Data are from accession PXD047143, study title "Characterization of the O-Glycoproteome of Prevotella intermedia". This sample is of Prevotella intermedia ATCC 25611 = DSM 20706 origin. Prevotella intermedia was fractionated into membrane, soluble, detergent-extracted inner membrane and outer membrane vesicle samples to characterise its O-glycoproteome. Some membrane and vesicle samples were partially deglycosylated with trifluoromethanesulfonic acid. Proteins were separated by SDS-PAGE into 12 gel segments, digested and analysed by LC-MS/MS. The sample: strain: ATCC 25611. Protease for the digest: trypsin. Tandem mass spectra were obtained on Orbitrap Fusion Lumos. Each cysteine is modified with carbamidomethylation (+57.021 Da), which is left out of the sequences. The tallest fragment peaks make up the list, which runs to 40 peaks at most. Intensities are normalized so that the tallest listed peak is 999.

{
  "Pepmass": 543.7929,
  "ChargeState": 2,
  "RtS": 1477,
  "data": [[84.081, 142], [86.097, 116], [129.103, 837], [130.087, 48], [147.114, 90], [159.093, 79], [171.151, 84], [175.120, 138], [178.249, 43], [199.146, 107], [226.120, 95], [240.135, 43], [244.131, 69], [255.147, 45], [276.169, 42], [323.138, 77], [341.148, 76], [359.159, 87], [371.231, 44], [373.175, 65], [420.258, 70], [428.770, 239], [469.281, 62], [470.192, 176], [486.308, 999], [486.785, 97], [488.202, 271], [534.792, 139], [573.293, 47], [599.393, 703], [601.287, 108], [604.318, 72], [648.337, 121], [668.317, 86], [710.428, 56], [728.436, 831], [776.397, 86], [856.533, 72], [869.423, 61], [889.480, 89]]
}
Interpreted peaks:
- immonium K-NH3, 84.081
- immonium L/I, 86.097
- y1, 175.120
- DK internal, 244.131
- y2, 276.169
- b3-H2O, 341.148
- b3, 359.159
- KEL internal, 371.231
- DKE internal, 373.175
- y7-NH3++, 420.258
- y7++, 428.770
- y4-NH3, 469.281
- b4-H2O, 470.192
- y4, 486.308
- b4, 488.202
- parent-H2O++, 534.792
- a5, 573.293
- y5, 599.393
- b5, 601.287
- y6-H2O, 710.428
- y6, 728.436
- y7, 856.533
Plausible peptides:
  DDKELPITR (prob. 0.99)
Calculated monoisotopic mass: 1085.5717 Da; Precursor mass error: -0.4 ppm; Intensity explained: 68%; Cleavages seen: 6 of 8